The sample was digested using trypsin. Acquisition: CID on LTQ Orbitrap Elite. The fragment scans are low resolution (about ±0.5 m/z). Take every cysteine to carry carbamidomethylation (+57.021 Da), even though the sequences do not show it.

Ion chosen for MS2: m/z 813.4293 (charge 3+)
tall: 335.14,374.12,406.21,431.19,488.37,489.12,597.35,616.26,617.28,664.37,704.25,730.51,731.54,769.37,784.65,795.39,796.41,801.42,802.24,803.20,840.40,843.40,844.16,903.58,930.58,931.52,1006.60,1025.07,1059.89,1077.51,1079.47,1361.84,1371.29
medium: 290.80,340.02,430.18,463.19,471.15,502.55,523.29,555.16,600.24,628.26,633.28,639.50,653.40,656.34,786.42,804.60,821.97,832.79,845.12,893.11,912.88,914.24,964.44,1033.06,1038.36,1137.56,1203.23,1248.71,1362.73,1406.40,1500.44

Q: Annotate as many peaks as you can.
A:
mz,ion
374.12,b_3+
431.19,b_4+
488.37,y_4+
616.26,y_5+ or b_6+
730.51,y_6+
801.42,y_7+
802.24,y_7+ isotope
843.40,b_8+
930.58,y_8+
931.52,y_8+ isotope
1006.60,b_9+
1033.06,y_18++
1077.51,y_9+
1137.56,b_20-H2O++
1248.71,b_11+
1361.84,b_12+
1362.73,b_12+ isotope

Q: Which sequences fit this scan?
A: [Gln->pyro-Glu]-QVYGNANLYNKIFEANKPMLK
P(correct): 99%

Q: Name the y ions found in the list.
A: y4, y6, y7, y8, y9 and y18.